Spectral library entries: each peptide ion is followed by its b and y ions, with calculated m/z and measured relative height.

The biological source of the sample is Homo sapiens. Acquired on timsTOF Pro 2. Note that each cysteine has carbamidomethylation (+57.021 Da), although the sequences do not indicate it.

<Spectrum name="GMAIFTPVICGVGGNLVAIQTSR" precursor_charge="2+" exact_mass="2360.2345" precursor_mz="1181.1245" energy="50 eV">
<mzs>373.190 491.257 520.259 604.341 621.307 675.378 718.359 774.447 817.428 887.531 930.512 1058.595 1090.542 1115.617 1147.564 1431.737</mzs>
<intensities>620 489 989 1000 728 772 924 652 489 663 924 326 337 815 402 598</intensities>
<label>"b4" "y4" "b5" "y5" "b6" "y6" "b7" "y7" "b8" "y8" "b9" "y10" "b10" "y11" "b11" "y14"</label>
</Spectrum>

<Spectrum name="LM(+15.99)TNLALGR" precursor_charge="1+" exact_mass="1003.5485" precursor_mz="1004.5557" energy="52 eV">
<mzs>416.262 476.217 529.346 643.389 660.339 830.444</mzs>
<intensities>711 1000 722 660 567 619</intensities>
<label>"y4" "b4" "y5" "y6" "b6" "b8"</label>
</Spectrum>

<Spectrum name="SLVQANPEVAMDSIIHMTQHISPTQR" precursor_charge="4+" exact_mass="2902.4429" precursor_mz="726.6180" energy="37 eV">
<mzs>201.123 300.192 303.178 404.225 428.250 483.759 499.287 501.278 534.283 588.310 599.804 613.330 668.333 701.394 710.383 724.875 781.417 824.933 838.453 839.426 882.447 938.494 947.967 966.512 983.485 1033.020 1033.506 1067.559 1097.541 1146.067 1198.600 1203.089 1238.607 1335.659 1448.743 1561.827</mzs>
<intensities>198 178 534 130 53 240 244 220 143 1000 189 237 191 497 141 213 202 369 294 204 347 83 499 152 327 949 229 272 163 453 160 147 215 105 132 112</intensities>
<label>"b2" "b3" "y2" "y3" "b4" "y8++" "b5" "y4" "y9++" "y5" "y10++" "b6" "y11++" "y6" "b7" "y12++" "y13++" "y14++" "y7" "b8" "y15++" "b9" "y16++" "y8" "y17++" "y18++" "b19++" "y9" "y19++" "y20++" "y10" "y21++" "y22++" "y11" "y12" "y13"</label>
</Spectrum>

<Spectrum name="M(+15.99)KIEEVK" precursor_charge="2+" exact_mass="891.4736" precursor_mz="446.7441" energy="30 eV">
<mzs>246.181 375.224 389.222 504.266 518.264 617.350 647.307 745.445 746.375</mzs>
<intensities>235 714 187 1000 217 463 32 259 249</intensities>
<label>"y2" "y3" "b3" "y4" "b4" "y5" "b5" "y6" "b6"</label>
</Spectrum>

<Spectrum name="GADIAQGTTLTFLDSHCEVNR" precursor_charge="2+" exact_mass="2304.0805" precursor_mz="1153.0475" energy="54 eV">
<mzs>556.273 677.304 815.389 901.394 1016.421</mzs>
<intensities>101 360 753 1000 674</intensities>
<label>"b6" "y5" "b9" "y7" "y8"</label>
</Spectrum>

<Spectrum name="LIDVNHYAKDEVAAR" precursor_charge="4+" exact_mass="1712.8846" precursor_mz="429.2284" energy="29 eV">
<mzs>246.156 317.193 416.262 545.304 580.296 637.318 660.331 744.365 770.394 788.426 859.463 1022.527 1159.585</mzs>
<intensities>73 816 382 486 323 521 1000 278 229 375 247 549 205</intensities>
<label>"y2" "y3" "y4" "y5" "y10++" "y11++" "y6" "y13++" "b14++" "y7" "y8" "y9" "y10"</label>
</Spectrum>

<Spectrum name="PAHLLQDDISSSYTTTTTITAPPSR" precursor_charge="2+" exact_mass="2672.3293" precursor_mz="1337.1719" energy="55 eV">
<mzs>306.156 419.240 456.257 527.294 532.324 628.341 660.383 741.425 775.410 842.473 890.437 943.521 1003.521 1044.568</mzs>
<intensities>1000 408 662 460 338 197 244 249 202 319 343 305 286 347</intensities>
<label>"b3" "b4" "y4" "y5" "b5" "y6" "b6" "y7" "b7" "y8" "b8" "y9" "b9" "y10"</label>
</Spectrum>

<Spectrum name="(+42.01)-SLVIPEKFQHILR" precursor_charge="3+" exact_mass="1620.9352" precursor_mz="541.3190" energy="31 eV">
<mzs>243.134 288.203 333.706 342.202 401.287 407.240 455.286 471.288 535.809 538.346 584.335 640.877 666.405 690.411 813.473 941.568 1070.611 1167.663</mzs>
<intensities>241 145 158 298 185 102 125 276 99 60 1000 371 584 87 348 206 120 143</intensities>
<label>"b2" "y2" "y5++" "b3" "y3" "y6++" "b4" "y7++" "y8++" "y4" "y9++" "y10++" "y5" "y11++" "y6" "y7" "y8" "y9"</label>
</Spectrum>

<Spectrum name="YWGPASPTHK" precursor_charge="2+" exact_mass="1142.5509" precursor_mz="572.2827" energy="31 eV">
<mzs>350.150 482.272 640.341 737.394 794.416 980.495</mzs>
<intensities>1000 945 956 428 813 615</intensities>
<label>"b2" "y4" "y6" "y7" "y8" "y9"</label>
</Spectrum>

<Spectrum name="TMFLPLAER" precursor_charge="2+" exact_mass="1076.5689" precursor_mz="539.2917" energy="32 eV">
<mzs>233.095 375.199 380.164 488.283 585.336 698.420 845.488 976.528</mzs>
<intensities>192 215 296 70 1000 337 437 120</intensities>
<label>"b2" "y3" "b3" "y4" "y5" "y6" "y7" "y8"</label>
</Spectrum>

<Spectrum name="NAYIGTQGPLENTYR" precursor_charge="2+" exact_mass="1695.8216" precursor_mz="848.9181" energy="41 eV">
<mzs>349.151 462.235 553.273 620.304 682.315 748.362 892.452 949.474 1015.521 1077.532 1235.601 1348.686</mzs>
<intensities>608 268 423 794 979 423 1000 557 361 526 526 309</intensities>
<label>"b3" "b4" "y4" "b6" "y5" "b7" "y7" "y8" "b10" "y9" "y11" "y12"</label>
</Spectrum>

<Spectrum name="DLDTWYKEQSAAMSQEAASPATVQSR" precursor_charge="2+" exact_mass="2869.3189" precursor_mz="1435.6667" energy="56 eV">
<mzs>262.151 445.193 489.278 631.272 758.416 845.448 1179.532 1533.733</mzs>
<intensities>624 1000 936 523 550 807 716 83</intensities>
<label>"y2" "b4" "y4" "b5" "y7" "y8" "b9" "y15"</label>
</Spectrum>

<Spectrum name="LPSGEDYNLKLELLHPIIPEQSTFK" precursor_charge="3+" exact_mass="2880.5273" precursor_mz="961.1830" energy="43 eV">
<mzs>482.261 484.240 580.322 599.267 648.851 736.885 761.935 762.330 793.427 836.415 861.957 876.373 947.046 989.457 1023.567 1159.636 1199.654 1230.636 1296.695 1336.203 1359.679</mzs>
<intensities>727 375 906 344 789 797 422 484 648 305 445 445 1000 375 570 562 672 438 578 352 211</intensities>
<label>"y4" "b5" "y10++" "b6" "y11++" "b13++" "y13++" "b7" "b14++" "y7" "b15++" "b8" "y16++" "b9" "b18++" "y10" "y20++" "b11" "y11" "y23++" "b12"</label>
</Spectrum>